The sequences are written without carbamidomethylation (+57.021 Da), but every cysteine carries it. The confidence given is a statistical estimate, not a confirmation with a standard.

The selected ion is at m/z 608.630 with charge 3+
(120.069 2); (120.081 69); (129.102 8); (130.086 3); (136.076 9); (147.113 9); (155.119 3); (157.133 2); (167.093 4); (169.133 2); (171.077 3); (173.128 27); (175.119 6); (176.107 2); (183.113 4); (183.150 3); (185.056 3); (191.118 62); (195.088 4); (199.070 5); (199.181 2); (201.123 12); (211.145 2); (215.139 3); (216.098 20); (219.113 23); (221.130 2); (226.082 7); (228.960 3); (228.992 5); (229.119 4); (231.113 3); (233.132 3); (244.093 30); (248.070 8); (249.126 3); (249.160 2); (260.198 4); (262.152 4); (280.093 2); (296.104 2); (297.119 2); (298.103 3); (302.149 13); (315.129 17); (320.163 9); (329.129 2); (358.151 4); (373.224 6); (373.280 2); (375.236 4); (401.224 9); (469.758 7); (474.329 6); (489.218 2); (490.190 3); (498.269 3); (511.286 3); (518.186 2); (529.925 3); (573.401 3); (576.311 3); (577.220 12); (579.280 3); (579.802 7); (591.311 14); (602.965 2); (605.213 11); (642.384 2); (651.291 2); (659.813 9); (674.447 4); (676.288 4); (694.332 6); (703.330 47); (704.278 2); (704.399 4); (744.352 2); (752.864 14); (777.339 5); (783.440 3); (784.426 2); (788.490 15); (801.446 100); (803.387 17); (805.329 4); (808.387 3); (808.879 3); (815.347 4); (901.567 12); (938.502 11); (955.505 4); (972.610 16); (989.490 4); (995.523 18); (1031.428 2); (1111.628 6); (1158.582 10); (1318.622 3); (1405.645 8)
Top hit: AFTVSCYGHPLSELSR, very high, 99%
Modified residues: only the fixed ones
Chemical formula: C80H122N22O25S
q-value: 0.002
Observed mass: 1822.868 Da
Stretches of unproven order: A1-F2, S12-E13
Fragment matches: 175.119 is y1 | 262.152 is y2 | 375.236 is y3 | 591.311 is y5 | 704.399 is y6 | 801.446 is y7 | 401.224 is y7++ | 938.502 is y8 | 469.758 is y8++ | 995.523 is y9 | 498.269 is y9++ | 1158.582 is y10 | 579.802 is y10++ | 1318.622 is y11 | 659.813 is y11++ | 1405.645 is y12 | 703.330 is y12++ | 752.864 is y13++ | 803.387 is y14++ | 219.113 is b2 | 320.163 is b3 | 783.440 is y7-H2O | 784.426 is y7-NH3 | 651.291 is y11-NH3++ | 694.332 is y12-H2O++ | 744.352 is y13-NH3++ | 302.149 is b3-H2O | 191.118 is a2 | 602.965 is prec-NH3+++ | 167.093 is internal GH-CO | 173.128 is internal TV-CO | 183.113 is internal TV-H2O | 183.150 is internal PL-CO | 195.088 is internal GH | 201.123 is internal TV | 211.145 is internal PL | 221.130 is internal FT-CO | 231.113 is internal FT-H2O | 248.070 is internal SC | 249.126 is internal FT | 358.151 is internal YGH | 120.081 is Imm-F | 136.076 is Imm-Y

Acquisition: Experimental condition: organism: Metallosphaera javensis and Candidatus Micrarchaeota ARM-1; material: whole cells; treatment: co-culture with symbiont ARM-1. Digestion of the proteins employed trypsin. Fragmentation: HCD; instrument: Orbitrap Exploris 480.